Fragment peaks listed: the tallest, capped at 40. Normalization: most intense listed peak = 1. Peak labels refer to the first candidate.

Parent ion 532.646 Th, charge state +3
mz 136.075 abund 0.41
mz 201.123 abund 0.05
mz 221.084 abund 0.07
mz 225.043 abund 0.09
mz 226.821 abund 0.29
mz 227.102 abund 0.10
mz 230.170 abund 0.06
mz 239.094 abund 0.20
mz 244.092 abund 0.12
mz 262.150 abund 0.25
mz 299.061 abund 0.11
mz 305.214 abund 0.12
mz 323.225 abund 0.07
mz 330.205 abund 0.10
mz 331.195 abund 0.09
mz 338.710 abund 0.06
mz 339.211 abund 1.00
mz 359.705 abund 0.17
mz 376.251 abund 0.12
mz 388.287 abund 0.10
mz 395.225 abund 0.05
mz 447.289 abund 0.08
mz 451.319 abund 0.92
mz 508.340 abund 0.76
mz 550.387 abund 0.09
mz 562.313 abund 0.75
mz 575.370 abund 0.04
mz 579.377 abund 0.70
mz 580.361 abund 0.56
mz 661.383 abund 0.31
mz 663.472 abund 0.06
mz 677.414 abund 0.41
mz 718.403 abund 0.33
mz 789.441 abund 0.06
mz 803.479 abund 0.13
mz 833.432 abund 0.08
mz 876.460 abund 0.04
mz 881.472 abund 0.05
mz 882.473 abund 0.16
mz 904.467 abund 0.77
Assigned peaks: 451.319 = y1 +K(+304.21), 508.340 = y2 +G, 579.377 = y3 +A, 376.251 = b1 +(+304.21)-A, 447.289 = b2 +A, 562.313 = b3 +D, 661.383 = b4 +V, 718.403 = b5 +G, 789.441 = b6 +A, 904.467 = b7 +D, 244.092 = internal GAD, 305.214 = intact tag
Peptide matches:
* (+304.21)-AADVGADIAGK(+304.21) (prob. 99%)
Modified residues: a TMTpro tag on the N-terminus and a TMTpro tag on K11
Chemical formula: C57[13C]14H120N14[15N]4O22
Monoisotopic mass: 1594.9176 Da
Backbone bonds with an ion: 10 of 10
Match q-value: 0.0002
Protein's organism: Bdellovibrio bacteriovorus
Measured neutral mass: 1594.916 Da

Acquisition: Origin (species): Bdellovibrio bacteriovorus HD100. The sample: strain: HD100 and K-12 MG1655; material: cell pellet; genotype: wild type; medium: Ca/HEPES buffer. Protein cleavage by trypsin. Note that the instrument was Orbitrap Fusion Lumos.